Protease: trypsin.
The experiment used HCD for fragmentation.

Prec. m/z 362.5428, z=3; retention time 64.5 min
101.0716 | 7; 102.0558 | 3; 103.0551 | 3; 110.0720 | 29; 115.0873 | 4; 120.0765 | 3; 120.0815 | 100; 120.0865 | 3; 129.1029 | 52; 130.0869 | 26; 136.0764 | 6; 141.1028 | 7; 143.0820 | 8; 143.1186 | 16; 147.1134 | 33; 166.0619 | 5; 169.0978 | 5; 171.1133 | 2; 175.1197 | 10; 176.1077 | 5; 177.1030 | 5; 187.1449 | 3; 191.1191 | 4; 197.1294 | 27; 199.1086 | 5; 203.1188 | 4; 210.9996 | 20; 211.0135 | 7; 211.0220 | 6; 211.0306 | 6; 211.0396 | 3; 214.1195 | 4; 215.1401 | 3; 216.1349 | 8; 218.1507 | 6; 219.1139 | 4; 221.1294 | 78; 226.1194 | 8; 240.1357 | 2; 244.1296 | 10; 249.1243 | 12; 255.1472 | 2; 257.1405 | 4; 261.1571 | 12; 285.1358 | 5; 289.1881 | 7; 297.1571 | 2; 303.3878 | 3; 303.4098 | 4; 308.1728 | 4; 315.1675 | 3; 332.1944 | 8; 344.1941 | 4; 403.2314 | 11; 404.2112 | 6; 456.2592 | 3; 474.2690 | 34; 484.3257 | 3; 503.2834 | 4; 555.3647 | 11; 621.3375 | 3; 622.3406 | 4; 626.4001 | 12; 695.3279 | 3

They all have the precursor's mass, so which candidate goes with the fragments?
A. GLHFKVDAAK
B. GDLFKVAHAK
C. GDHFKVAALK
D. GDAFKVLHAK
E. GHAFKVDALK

A, which is GLHFKVDAAK.

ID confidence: 99%
Marked peaks: 147.11 -> y1 | 218.15 -> y2 | 289.19 -> y3 | 404.21 -> y4 | 503.28 -> y5 | 171.11 -> b2 | 308.17 -> b3 | 129.10 -> y1-H2O | 130.09 -> y1-NH3 | 143.12 -> a2 | 110.07 -> imm. H | 120.08 -> imm. F